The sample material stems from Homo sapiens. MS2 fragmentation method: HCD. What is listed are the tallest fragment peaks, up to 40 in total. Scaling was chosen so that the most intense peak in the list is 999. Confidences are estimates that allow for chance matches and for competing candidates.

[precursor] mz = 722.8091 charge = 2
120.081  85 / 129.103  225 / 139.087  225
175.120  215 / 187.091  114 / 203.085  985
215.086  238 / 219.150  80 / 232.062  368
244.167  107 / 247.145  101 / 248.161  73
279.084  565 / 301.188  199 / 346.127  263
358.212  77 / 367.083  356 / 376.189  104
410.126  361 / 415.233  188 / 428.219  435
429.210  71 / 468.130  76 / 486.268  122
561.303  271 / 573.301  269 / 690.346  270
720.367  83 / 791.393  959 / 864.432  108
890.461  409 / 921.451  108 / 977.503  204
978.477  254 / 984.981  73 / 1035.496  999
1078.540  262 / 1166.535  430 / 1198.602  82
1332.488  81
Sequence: M[+15.9949]MMGGGGSFSAGGPGK (low); or MM[+15.9949]MGGGGSFSAGGPGK (low)
Source protein: Mitochondrial-processing peptidase subunit alpha (PMPCA, Q10713)
Taxon: Homo sapiens
Fragment assignments (top candidate):
120.08: imm F
129.10: y1-H2O
215.09: b2-CH4SO
279.08: b2
301.19: y3
346.13: b3-CH4SO
358.21: y4
410.13: b3
415.23: y5
486.27: y6
573.30: y7
720.37: y8
864.43: y10
921.45: y11
978.48: y12
1035.50: y13
1166.54: y14